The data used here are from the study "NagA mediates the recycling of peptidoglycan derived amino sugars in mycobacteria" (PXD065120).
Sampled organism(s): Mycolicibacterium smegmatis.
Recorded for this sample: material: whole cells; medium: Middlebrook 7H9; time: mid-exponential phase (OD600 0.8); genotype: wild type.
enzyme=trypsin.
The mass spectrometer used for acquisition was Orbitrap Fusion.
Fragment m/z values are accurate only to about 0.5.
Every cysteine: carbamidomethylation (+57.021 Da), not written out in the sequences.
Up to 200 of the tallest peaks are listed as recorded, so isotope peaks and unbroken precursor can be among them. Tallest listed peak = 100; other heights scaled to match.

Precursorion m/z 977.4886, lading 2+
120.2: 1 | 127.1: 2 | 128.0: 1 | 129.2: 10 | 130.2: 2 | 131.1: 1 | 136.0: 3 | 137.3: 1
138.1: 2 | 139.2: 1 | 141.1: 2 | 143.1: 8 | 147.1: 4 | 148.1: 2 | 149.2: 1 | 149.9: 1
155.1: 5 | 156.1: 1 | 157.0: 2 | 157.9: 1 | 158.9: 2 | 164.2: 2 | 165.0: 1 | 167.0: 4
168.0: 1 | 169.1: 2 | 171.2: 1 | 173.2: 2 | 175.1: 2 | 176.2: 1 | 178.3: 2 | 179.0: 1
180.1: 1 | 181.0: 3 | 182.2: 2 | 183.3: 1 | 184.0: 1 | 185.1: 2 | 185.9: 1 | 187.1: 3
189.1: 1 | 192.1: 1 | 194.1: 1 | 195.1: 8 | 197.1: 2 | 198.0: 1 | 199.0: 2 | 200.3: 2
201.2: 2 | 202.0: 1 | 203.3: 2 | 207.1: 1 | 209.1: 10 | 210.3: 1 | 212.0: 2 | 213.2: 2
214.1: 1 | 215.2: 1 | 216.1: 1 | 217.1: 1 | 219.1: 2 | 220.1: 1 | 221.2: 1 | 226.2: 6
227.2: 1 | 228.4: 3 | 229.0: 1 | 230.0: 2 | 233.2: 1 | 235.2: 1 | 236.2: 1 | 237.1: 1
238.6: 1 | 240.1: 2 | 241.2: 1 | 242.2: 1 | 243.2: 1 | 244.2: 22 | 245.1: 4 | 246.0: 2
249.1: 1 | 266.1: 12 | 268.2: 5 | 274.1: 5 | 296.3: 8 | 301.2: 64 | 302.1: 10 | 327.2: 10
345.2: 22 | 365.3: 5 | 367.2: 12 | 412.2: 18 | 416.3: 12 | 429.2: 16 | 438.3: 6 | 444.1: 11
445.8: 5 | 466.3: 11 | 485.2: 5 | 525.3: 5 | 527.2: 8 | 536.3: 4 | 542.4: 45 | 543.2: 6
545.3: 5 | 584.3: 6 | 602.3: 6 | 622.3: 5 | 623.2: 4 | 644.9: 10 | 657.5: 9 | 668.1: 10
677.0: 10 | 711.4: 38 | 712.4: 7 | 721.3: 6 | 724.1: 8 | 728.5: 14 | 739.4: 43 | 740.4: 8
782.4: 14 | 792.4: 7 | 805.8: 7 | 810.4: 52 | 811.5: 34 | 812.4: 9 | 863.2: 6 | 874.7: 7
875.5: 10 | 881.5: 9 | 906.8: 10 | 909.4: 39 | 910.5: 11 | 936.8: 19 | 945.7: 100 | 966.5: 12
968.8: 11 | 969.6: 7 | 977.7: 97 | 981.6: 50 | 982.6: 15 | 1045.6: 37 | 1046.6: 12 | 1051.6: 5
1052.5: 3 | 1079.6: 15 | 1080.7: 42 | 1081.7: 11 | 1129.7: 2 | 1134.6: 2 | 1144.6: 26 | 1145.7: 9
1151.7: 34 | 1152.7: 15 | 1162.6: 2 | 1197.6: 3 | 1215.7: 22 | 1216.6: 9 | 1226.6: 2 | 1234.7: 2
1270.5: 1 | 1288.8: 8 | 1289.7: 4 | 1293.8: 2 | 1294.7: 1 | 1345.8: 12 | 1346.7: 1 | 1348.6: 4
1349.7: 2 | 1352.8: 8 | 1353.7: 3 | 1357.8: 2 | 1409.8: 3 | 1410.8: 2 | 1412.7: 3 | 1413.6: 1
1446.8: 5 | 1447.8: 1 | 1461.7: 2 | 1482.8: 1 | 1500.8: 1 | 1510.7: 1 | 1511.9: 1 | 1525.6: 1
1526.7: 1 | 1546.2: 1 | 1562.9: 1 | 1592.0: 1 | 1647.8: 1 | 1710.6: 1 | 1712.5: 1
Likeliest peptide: AASDVTGHAVGIM[Oxidation]ADLQGPK
How sure: confident
Formula: C82H136N24O29S | Monoisotopic mass: 1952.9626 Da | Mass error: +0.0 ppm | Intensity explained: 52% | Bonds covered: 18 of 19 | From protein: Pyruvate kinase (pyk, I7GAS3) | Location: 53-72 | Observed mass: 1952.963 Da
Peak annotations: 301.2 -> y3 | 810.4 -> b9 | 542.4 -> y5 | 739.4 -> b8 | 909.4 -> b10 | 711.4 -> a8 or y7-NH3 | 1045.6 -> y10 | 811.5 -> b9 isotope | 1144.6 -> y11 | 345.2 -> b4 | 244.2 -> y2 | 1215.7 -> y12 | 412.2 -> y4-NH3 | 429.2 -> y4 | 1079.6 -> b12 | 782.4 -> a9 | 728.5 -> y7 | 1046.6 -> y10 isotope | 966.5 -> b11 | 416.3 -> a5 | 910.5 -> b10 isotope | 968.8 -> precursor-H2O++ | 444.1 -> b5 | 668.1 -> y13-H2O++ | 129.2 -> y1-H2O | 875.5 -> y8 | 906.8 -> y18++ | 327.2 -> b4-H2O | 677.0 -> y13++ | 1145.7 -> y11 isotope | 657.5 -> y6 | 1216.6 -> y12 isotope | 740.4 -> b8 isotope | 143.1 -> b2 | 1352.8 -> y13 | 527.2 -> b6-H2O | 792.4 -> b9-H2O | 602.3 -> b7 | 721.3 -> b8-H2O | 226.2 -> y2-H2O | 863.2 -> y17++ | 543.2 -> y5 isotope | 584.3 -> b7-H2O | 1051.6 -> a12 | 545.3 -> b6 | 525.3 -> y5-NH3 | 147.1 -> y1 | 1412.7 -> b15 | 1409.8 -> y14 | 1197.6 -> y12-H2O | 1353.7 -> y13 isotope | 1226.6 -> b13 | 230.0 -> b3 | 1410.8 -> y14 isotope | 1413.6 -> b15 isotope